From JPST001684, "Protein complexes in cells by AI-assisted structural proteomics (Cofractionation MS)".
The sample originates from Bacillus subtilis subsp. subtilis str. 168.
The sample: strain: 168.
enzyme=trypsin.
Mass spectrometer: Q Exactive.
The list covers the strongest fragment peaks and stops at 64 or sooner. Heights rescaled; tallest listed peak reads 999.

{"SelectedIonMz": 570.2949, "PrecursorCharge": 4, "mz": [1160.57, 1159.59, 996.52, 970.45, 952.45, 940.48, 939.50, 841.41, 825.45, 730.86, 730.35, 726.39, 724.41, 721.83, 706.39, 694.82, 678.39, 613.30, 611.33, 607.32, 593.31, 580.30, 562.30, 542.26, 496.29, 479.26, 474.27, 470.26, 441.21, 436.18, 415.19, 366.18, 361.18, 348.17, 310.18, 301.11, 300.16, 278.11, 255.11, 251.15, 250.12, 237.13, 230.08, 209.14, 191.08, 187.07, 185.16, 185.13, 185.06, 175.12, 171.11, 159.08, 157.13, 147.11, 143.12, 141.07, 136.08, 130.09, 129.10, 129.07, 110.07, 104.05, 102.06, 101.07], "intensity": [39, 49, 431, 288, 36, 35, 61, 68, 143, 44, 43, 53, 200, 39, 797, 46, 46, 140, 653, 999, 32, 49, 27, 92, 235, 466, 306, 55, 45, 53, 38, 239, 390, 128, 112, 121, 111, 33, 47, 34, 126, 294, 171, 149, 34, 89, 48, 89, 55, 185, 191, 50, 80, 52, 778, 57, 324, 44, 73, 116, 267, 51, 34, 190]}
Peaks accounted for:
* 101.07 = imm Q
* 102.06 = imm E
* 110.07 = imm H
* 136.08 = imm Y
* 143.12 = internal-LG-CO
* 157.13 = internal-LA-CO
* 159.08 = internal-AD-CO
* 171.11 = internal-LG
* 175.12 = y1
* 185.13 = internal-LA
* 187.07 = internal-AD
* 209.14 = a2
* 230.08 = internal-DN
* 237.13 = b2
* 250.12 = internal-NY-CO
* 251.15 = internal-IH
* 278.11 = internal-NY
* 300.16 = internal-LAD
* 301.11 = internal-ADN
* 348.17 = b3-H2O
* 361.18 = y3
* 366.18 = b3
* 436.18 = internal-YGNT
* 470.26 = y8^2
* 474.27 = y4
* 479.26 = b4
* 580.30 = y10^2
* 593.31 = y5-H2O
* 607.32 = b5
* 611.33 = y5
* 678.39 = a6
* 694.82 = y12^2
* 706.39 = b6
* 721.83 = y13-NH3^2
* 724.41 = y6
* 730.35 = y13^2
* 825.45 = y7
* 939.50 = y8
* 996.52 = y9
* 1159.59 = y10
Top candidate: HVEIQVLADNYGNTIHLGER
Confidence in the match: firm
Modified residues: none; Monoisotopic mass: 2277.1502 Da; Mass error: +0.1 ppm; Bonds covered: 16 of 19; Protein: Biotin carboxylase 1 (accC1, P49787); Location: 208-227; Observed mass: 2277.150 Da; Order not fixed by the main ion series: H1-V2, D9-N10, G18-E19